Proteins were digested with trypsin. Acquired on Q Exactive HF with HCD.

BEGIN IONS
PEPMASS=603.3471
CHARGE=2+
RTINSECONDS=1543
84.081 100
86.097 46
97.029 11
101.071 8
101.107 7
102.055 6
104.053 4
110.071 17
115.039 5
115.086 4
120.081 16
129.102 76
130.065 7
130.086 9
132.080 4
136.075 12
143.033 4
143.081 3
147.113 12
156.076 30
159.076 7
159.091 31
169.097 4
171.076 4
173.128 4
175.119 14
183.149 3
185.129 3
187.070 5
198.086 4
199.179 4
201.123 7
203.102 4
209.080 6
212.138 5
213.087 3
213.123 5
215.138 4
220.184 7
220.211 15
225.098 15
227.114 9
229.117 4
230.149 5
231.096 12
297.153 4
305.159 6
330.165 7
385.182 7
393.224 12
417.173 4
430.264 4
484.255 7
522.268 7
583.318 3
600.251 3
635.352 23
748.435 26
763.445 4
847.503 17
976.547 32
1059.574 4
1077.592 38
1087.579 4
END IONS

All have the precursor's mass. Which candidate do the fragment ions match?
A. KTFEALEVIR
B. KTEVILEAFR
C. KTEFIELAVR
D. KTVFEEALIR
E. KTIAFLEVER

KTEVILEAFR, choice B. Matched b and y ions stand at 4 for A, 9 for B, 5 for C, 4 for D and 4 for E.

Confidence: high
Assignments: 175.119 y1 +R, 393.224 y3 +AF, 522.268 y4 +E, 635.352 y5 +L, 748.435 y6 +I, 847.503 y7 +V, 976.547 y8 +E, 1077.592 y9 +T, 230.149 b2 +KT, 305.159 y2-17, 1059.574 y9-18, 212.138 b2-18, 213.123 b2-17, 101.107 a1, 330.165 internal TEV, 84.081 imm(K-17), 86.097 imm(L/I), 102.055 imm(E), 120.081 imm(F)